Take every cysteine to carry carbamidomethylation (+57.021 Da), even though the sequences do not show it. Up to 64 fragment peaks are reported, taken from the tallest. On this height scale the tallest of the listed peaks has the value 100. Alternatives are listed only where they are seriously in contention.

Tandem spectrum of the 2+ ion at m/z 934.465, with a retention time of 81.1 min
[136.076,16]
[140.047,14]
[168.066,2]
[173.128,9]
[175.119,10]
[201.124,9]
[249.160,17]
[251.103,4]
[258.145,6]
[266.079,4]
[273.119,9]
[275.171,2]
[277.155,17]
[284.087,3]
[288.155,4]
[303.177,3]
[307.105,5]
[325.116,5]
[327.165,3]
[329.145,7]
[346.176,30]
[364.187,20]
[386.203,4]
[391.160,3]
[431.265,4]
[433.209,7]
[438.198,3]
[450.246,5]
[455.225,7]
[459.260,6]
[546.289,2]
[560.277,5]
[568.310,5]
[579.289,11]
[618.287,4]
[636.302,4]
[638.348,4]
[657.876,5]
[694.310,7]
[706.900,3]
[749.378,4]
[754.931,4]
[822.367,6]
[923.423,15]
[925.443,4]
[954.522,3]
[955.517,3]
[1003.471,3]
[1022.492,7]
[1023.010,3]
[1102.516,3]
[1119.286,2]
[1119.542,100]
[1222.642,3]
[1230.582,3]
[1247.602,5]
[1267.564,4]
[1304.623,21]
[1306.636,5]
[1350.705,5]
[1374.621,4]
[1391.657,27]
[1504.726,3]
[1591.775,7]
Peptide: IYSISGQPVTQDEFQR - almost certain
Formula: C82H126N22O28 | Monoisotopic mass: 1866.9112 Da | Explained intensity: 75% | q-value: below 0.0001 | Observed mass: 1866.915 Da
Identified fragments:
[136.076,16] Y immonium
[140.047,14] unknown
[168.066,2] unknown
[173.128,9] internal SI-CO
[175.119,10] y1
[201.124,9] internal SI
[249.160,17] a2
[251.103,4] internal YS
[258.145,6] internal ISG
[266.079,4] unknown
[273.119,9] internal SGQ
[275.171,2] unknown
[277.155,17] b2
[284.087,3] unknown
[288.155,4] internal SIS
[303.177,3] y2
[307.105,5] unknown
[325.116,5] unknown
[327.165,3] unknown
[329.145,7] unknown
[346.176,30] b3-H2O
[364.187,20] b3
[386.203,4] internal ISGQ
[391.160,3] unknown
[431.265,4] unknown
[433.209,7] unknown
[438.198,3] unknown
[450.246,5] y3
[455.225,7] unknown
[459.260,6] b4-H2O
[546.289,2] b5-H2O
[560.277,5] y9^2+
[568.310,5] unknown
[579.289,11] y4
[618.287,4] unknown
[636.302,4] unknown
[638.348,4] unknown
[657.876,5] unknown
[694.310,7] y5
[706.900,3] unknown
[749.378,4] b7
[754.931,4] unknown
[822.367,6] y6
[923.423,15] y7
[925.443,4] unknown
[954.522,3] unknown
[955.517,3] unknown
[1003.471,3] unknown
[1022.492,7] y8
[1023.010,3] unknown
[1102.516,3] y9-NH3
[1119.286,2] unknown
[1119.542,100] y9
[1222.642,3] unknown
[1230.582,3] y10-NH3
[1247.602,5] y10
[1267.564,4] unknown
[1304.623,21] y11
[1306.636,5] unknown
[1350.705,5] unknown
[1374.621,4] y12-NH3
[1391.657,27] y12
[1504.726,3] y13
[1591.775,7] y14

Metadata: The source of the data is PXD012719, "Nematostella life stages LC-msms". Sample from Nematostella vectensis. The digesting enzyme was trypsin. Measured on Q Exactive (HCD).